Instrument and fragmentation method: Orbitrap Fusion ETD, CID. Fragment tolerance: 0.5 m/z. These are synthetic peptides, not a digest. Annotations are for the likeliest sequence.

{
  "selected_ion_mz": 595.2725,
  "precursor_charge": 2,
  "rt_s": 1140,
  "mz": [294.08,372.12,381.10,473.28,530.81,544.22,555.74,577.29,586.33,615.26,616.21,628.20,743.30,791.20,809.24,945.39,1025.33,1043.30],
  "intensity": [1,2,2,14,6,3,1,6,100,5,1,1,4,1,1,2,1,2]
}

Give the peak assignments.
294.08 [y2 +FK] | 381.10 [y3 +S] | 544.22 [y4 +Y] | 615.26 [y5 +A] | 743.30 [y6 +K] | 473.28 [y8++ +SD] | 530.81 [y9++ +D] | 809.24 [b7] | 1043.30 [b9 +SF] | 628.20 [b6-H2O] | 791.20 [b7-H2O] | 1025.33 [b9-H2O] | 586.33 [parent-H2O++] | 616.21 [y5 iso1]

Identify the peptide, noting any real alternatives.
EDSDKAYSFK (0.99)

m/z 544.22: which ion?
Identity of m/z 544.22: y4 - the last 4 residues (YSFK), charge 1+.

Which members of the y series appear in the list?
y2, y3, y4, y5, y6, y8 and y9.

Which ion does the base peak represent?
The identity of the m/z 586.33 peak is parent-H2O++: the whole peptide after loss of water.

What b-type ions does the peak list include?
b7 and b9.